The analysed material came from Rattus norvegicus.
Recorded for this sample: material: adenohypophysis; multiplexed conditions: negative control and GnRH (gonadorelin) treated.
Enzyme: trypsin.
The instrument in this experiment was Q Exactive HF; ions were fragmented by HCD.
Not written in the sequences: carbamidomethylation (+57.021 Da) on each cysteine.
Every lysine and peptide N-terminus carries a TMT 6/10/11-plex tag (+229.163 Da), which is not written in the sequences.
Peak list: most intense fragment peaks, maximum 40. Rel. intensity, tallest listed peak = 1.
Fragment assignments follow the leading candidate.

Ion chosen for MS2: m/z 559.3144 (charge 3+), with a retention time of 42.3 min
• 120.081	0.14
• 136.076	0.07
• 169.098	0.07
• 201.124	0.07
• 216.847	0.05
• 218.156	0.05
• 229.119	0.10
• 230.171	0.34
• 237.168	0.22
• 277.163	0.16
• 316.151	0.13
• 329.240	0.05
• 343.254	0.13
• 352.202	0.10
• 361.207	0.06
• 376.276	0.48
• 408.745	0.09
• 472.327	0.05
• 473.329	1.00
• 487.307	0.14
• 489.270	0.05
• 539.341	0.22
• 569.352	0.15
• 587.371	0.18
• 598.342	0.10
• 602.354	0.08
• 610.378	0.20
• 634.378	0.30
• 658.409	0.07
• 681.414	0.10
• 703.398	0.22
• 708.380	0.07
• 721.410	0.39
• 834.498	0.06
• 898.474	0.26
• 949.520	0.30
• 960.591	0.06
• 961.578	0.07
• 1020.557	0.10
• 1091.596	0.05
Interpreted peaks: y_1 +K (376.276); y_2 +Y (539.341); y_3 +A (610.378); y_4 +A (681.414); b_1 +L (343.254); b_3 +PE (569.352); b_6 +VDD (898.474); Imm-Y (136.076); intact tag (230.171)
ID: LPEVDDPAAYK
ID confidence: confident
Formula: C71[13C]8H124N14[15N]2O23
Error: -1.2 ppm
Share of listed intensity explained: 30%
Bond coverage: 7 of 10
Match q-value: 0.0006
Protein's organism: Rattus norvegicus
Precursor neutral mass: 1674.921 Da
Residues whose order the peaks leave open: P2-E3, V4-D6
Apparently also in the isolation window: VGTFSLDAANPK (3+), giving y_2 (473.329); b_3 (487.307); y_3 (587.371); b_4 (634.378); y_4 (658.409); b_5 (721.410); b_6 (834.498); b_7 (949.520); b_8 (1020.557); b_9 (1091.596)